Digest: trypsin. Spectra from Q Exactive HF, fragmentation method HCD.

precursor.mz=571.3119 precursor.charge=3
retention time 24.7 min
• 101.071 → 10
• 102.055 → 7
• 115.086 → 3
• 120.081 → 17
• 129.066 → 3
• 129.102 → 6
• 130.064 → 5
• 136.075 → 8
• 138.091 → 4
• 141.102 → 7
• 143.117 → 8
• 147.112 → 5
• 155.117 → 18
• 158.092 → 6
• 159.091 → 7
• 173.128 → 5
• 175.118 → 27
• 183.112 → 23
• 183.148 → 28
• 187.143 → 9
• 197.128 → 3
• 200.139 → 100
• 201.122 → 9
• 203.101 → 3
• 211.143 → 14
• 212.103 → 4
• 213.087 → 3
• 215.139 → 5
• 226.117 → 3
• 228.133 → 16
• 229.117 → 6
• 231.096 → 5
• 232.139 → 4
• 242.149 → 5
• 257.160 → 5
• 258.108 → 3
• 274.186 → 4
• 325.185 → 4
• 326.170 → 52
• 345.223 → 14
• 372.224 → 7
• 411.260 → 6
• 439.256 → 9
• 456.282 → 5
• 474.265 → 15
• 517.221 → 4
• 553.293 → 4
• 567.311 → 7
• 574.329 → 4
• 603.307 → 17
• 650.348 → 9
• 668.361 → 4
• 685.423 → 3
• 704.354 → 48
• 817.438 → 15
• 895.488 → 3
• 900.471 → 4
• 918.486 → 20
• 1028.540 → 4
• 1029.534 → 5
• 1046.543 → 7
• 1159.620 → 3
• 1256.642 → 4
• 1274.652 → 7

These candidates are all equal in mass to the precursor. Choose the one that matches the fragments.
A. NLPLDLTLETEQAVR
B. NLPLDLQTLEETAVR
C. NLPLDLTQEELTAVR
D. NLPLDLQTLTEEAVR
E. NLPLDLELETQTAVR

Answer: D

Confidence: 0.99
What each peak is: 101.071: Imm-Q, 102.055: Imm-E, 158.092: y1-NH3, 175.118: y1, 183.148: internal-LP-CO, 187.143: internal-TL-CO, 197.128: internal-TL-H2O, 200.139: a2, 201.122: internal-LD-CO, 203.101: internal-TE-CO, 211.143: internal-LP, 213.087: internal-TE-H2O, 215.139: internal-TL, 228.133: b2, 229.117: internal-LD, 231.096: internal-TE, 242.149: internal-LQ, 257.160: y2-NH3, 274.186: y2, 325.185: b3, 326.170: internal-PLD, 345.223: y3, 439.256: internal-LPLD, 456.282: internal-LQTL, 474.265: y4, 553.293: b5, 567.311: internal-PLDLQ, 603.307: y5, 668.361: internal-PLDLQT, 704.354: y6, 817.438: y7, 895.488: b8, 900.471: y8-H2O, 918.486: y8, 1028.540: y9-H2O, 1029.534: y9-H2O M+1, 1046.543: y9, 1159.620: y10, 1256.642: y11-H2O, 1274.652: y11